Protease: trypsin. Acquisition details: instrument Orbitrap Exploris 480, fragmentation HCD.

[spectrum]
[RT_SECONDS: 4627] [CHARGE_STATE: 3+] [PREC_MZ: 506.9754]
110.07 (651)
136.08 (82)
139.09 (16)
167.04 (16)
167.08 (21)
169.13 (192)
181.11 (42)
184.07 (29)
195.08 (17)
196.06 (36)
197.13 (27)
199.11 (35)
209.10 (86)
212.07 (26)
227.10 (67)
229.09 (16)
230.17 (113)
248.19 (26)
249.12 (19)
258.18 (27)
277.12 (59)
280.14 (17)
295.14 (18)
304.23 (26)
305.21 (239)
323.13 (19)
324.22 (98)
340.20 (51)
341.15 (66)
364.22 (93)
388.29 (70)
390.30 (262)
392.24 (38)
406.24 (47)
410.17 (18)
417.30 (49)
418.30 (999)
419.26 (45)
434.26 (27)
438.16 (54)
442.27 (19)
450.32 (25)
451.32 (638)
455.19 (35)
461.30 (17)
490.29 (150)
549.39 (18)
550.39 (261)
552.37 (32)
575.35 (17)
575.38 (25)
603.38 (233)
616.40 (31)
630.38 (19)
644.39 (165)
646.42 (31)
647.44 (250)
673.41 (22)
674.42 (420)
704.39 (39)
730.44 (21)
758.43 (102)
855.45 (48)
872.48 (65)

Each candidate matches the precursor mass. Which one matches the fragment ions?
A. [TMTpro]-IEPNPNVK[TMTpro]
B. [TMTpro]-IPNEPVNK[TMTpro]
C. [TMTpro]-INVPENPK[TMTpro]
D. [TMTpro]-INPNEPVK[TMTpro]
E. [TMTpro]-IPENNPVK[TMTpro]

The answer is E, [TMTpro]-IPENNPVK[TMTpro]. A count of matched b and y ions gives 5 for A, 3 for B, 2 for C, 6 for D and 8 for E.

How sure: 99%
Annotated peaks: 169.13 -> internal-PV-CO, 197.13 -> internal-PV, 199.11 -> internal-PE-CO, 227.10 -> internal-PE, 229.09 -> internal-NN, 305.21 -> cleaved tag, 323.13 -> internal-PEN-H2O, 324.22 -> y3++, 341.15 -> internal-PEN, 390.30 -> a1, 418.30 -> b1, 451.32 -> y1, 455.19 -> internal-PENN, 550.39 -> y2, 616.40 -> a3, 644.39 -> b3, 647.44 -> y3, 730.44 -> a4, 758.43 -> b4, 855.45 -> b5-NH3, 872.48 -> b5